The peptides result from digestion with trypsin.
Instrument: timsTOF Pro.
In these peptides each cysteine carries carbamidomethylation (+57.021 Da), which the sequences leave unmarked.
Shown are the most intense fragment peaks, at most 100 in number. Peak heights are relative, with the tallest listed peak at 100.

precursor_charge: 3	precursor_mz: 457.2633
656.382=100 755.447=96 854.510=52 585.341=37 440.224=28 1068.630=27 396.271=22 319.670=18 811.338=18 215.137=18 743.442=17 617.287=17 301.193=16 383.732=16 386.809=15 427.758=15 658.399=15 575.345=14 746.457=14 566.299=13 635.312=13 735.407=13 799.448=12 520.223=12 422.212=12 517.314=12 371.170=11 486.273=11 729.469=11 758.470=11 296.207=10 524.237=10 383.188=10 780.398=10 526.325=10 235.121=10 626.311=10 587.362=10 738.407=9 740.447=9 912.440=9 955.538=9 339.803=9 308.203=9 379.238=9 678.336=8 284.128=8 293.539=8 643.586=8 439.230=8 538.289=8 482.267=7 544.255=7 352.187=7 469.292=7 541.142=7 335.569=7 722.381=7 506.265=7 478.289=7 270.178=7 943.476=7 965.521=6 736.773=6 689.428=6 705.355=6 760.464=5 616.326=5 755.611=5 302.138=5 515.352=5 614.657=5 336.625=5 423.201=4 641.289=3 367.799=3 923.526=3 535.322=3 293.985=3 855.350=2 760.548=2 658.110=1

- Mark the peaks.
  270.178 = int. VVA; 284.128 = b3-H2O; 302.138 = b3; 427.758 = y8++; 440.224 = y4-NH3; 478.289 = y9++; 526.325 = y10-NH3++; 575.345 = y11-H2O++; 585.341 = y5; 656.382 = y6; 738.407 = y7-NH3; 755.447 = y7; 854.510 = y8; 1068.630 = y10

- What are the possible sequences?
  DSVLTVVAKPNAR, 0.99

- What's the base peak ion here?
  Ion: y6. m/z: 656.382. Corresponds to the last 6 residues (AKPNAR), charge 1+.